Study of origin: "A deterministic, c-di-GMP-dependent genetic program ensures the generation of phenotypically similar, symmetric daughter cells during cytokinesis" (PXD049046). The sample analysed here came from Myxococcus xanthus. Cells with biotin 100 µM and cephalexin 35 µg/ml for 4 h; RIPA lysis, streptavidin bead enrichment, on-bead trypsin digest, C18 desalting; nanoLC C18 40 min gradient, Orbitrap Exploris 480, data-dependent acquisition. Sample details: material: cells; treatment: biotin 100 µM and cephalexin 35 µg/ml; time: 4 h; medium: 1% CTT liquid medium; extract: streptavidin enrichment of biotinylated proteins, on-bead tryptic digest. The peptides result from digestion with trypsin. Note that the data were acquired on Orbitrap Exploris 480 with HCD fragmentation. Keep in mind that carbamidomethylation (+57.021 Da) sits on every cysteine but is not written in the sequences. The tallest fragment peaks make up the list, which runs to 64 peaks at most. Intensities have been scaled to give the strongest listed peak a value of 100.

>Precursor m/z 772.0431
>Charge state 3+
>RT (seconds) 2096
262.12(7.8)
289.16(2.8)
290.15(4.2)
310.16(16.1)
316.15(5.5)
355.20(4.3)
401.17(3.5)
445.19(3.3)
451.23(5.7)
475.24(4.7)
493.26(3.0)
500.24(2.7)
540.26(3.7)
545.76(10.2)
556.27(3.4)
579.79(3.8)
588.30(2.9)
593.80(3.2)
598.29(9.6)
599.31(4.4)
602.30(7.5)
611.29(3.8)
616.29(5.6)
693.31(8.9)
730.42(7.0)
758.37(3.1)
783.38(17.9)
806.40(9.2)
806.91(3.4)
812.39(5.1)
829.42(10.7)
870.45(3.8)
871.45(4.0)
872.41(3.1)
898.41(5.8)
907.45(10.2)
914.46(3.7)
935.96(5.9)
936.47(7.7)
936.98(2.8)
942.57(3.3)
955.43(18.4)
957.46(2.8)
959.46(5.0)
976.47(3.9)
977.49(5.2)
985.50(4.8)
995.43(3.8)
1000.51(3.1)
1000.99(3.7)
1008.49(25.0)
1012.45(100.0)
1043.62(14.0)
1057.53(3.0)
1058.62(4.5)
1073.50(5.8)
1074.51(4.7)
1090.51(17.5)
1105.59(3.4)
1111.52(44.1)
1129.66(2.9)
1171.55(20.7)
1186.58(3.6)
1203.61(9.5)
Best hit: AFANAK(bio)FNIVGGDGQFFER [90%]
Molecular formula: C106H152N28O29S; Precursor mass error: +3.2 ppm; Share of listed intensity explained: 59%; Bond coverage: 12 of 18; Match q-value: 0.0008
Fragment matches: [(262.12, "FN internal"), (290.15, "b3"), (451.23, "y3"), (475.24, "b5"), (540.26, "NAK(bio) internal"), (545.76, "b8++"), (556.27, "y10++"), (593.80, "b9-NH3++"), (598.29, "y4"), (602.30, "b9++"), (611.29, "ANAK(bio) internal"), (616.29, "K(bio)FN internal"), (783.38, "y6"), (812.39, "b6-NH3"), (829.42, "b6"), (898.41, "y7"), (955.43, "y8"), (959.46, "b7-NH3"), (976.47, "b7"), (995.43, "y9-NH3"), (1012.45, "y9"), (1073.50, "b8-NH3"), (1090.51, "b8"), (1111.52, "y10"), (1186.58, "b9-NH3"), (1203.61, "b9")]